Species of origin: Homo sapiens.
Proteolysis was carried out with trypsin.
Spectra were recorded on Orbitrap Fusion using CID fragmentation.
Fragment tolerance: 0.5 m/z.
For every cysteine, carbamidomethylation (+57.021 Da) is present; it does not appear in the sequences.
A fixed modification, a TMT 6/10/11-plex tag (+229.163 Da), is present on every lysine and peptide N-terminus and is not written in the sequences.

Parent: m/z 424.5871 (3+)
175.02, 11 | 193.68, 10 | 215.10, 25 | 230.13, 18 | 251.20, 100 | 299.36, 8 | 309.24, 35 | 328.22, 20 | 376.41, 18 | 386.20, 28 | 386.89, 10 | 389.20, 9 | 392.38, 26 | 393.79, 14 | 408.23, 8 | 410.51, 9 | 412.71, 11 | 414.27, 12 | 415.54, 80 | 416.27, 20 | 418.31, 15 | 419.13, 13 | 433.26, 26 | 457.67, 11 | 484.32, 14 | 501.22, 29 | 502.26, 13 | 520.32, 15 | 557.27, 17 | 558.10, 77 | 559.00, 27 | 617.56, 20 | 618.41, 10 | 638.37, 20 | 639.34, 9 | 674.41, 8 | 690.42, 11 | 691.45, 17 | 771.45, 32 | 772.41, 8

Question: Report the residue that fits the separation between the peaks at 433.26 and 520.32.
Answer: A gap of 87.06 fits serine (S), residue mass 87.03.

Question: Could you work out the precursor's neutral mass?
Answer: With 1.00728 as the proton mass, (m/z − 1.00728) × 3 = 1270.739 Da.

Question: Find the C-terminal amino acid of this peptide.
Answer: Residue: lysine (K).

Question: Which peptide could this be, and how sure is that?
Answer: RDPGPSGK, probability 99%

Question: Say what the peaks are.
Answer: 193.68 [b1++]; 251.20 [b2++]; 309.24 [y4++]; 328.22 [b4++]; 376.41 [y1]; 386.20 [b1 or y6++]; 416.27 [y2-NH3]; 433.26 [y2]; 484.32 [b2-NH3]; 501.22 [b2]; 502.26 [b2 M+1]; 520.32 [y3]; 617.56 [y4]; 618.41 [y4 M+1]; 674.41 [y5]; 771.45 [y6]; 772.41 [y6 M+1]

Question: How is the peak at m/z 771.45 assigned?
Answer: The ion y6 gives the peak at m/z 771.45; it corresponds to the last 6 residues (PGPSGK), charge 1+.

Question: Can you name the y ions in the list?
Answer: y1, y2, y3, y4, y5 and y6.

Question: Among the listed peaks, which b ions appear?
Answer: b1, b2 and b4.